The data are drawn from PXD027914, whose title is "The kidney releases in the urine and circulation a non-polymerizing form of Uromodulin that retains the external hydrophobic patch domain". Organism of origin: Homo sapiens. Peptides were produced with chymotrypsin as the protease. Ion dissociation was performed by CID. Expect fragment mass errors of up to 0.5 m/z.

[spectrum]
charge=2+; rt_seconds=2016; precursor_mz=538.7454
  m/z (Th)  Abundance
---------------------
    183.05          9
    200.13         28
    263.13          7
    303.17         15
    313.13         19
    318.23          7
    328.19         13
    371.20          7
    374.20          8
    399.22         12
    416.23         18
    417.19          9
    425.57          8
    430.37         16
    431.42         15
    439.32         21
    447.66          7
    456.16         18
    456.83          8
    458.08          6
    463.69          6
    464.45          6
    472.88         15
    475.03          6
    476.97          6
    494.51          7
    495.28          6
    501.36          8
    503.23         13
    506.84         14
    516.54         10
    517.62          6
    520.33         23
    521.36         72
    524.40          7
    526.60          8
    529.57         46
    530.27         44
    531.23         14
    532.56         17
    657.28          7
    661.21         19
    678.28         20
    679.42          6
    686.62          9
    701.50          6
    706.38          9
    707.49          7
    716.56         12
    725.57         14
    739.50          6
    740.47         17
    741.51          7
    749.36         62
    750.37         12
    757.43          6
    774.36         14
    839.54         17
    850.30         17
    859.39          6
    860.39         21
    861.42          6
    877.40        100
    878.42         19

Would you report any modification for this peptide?
Yes, record oxidation on M5.

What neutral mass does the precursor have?
1075.476 Da, where the mass equals 2 times (m/z − 1.00728).

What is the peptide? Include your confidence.
AQQAM(+15.99)DIHF (prob. 0.99)

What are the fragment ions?
b2-NH3 183.05 | b2 200.13 | y2 303.17 | b3 328.19 | a4 371.20 | b4 399.22 | y3 416.23 | y7 2+ 439.32 | y8 2+ 503.23 | precursor-H2O 2+ 529.57 | y4 531.23 | b6 661.21 | y5 678.28 | y5 isotope 679.42 | y6 749.36 | y6 isotope 750.37 | b7-NH3 757.43 | b7 774.36 | y7-H2O 859.39 | y7-NH3 860.39 | y7-NH3 isotope 861.42 | y7 877.40 | y7 isotope 878.42

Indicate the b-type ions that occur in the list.
b2, b3, b4, b6 and b7.

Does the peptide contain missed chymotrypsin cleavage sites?
Count: 0.

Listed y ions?
y2, y3, y4, y5, y6, y7 and y8.